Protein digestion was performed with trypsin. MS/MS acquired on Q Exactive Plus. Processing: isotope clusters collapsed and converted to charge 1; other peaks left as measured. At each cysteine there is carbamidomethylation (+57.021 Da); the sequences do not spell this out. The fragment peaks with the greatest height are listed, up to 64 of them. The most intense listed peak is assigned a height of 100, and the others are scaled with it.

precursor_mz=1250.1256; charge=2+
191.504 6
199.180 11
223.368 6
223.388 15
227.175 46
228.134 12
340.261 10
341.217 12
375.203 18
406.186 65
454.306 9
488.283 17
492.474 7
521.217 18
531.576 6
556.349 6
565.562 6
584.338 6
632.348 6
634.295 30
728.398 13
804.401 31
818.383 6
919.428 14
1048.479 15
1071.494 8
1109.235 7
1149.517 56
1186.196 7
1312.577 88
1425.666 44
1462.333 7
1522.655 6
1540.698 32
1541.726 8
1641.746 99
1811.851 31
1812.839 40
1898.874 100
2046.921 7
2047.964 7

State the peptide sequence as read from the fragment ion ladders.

The precursor ion (m/z 1250.1256, charge 2+) has a neutral mass of 2498.237 Da.

y ladder, read from the C-terminal end, beginning with water plus a proton (19.018):
y 406.186: +387.168 = a gap (residues unknown)
y 521.217: +115.031 = D
y 634.295: +113.078 = L/I
y 804.401: +170.106 = tentatively A + V, or G + L/I, order unknown
y 919.428: +115.027 = D
y 1048.479: +129.051 = E
y 1149.517: +101.038 = T
y 1312.577: +163.060 = Y
y 1425.666: +113.089 = L/I
y 1540.698: +115.032 = D
y 1641.746: +101.048 = T
y 1811.851: +170.105 = tentatively A + V, or G + L/I, order unknown
y 1898.874: +87.023 = S
Subtract the last y ion from the whole peptide (MH+): 600.37 = a gap (residues unknown)

b series from the N-terminal end, starting value H+ (1.007):
b2 227.175: +226.168 = maybe L/I + L/I
b3 340.261: +113.086 = L/I
b4 454.306: +114.045 = N

Joining the ladders at b 454.306 and y 1898.874: 147.07 = F

The steps fix [226.168]LNFS[170.105]TDLYTED[170.106]LD[387.168], where a mass stands for residues that they leave open. Any L could be I.

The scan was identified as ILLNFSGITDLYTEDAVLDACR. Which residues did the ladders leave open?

- IL: calculated 226.168, observed 226.168
- GI: calculated 170.106, observed 170.105
- AV: calculated 170.106, observed 170.106
- AC(cam)R: calculated 387.169, observed 387.168
Total: 2498.236 Da calculated, 2498.237 Da from the precursor.

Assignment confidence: 0.99
Matched peaks:
406.186,y3
521.217,y4
634.295,y5
804.401,y7
919.428,y8
1048.479,y9
1149.517,y10
1312.577,y11
1425.666,y12
1540.698,y13
1641.746,y14
1811.851,y16
1898.874,y17
227.175,b2
340.261,b3
454.306,b4
1071.494,y19-H2O²⁺
584.338,b5-NH3
728.398,b7-NH3
199.180,a2
228.134,int LN
341.217,int LLN
375.203,int LNF
488.283,int LLNF
1812.839,y16 iso1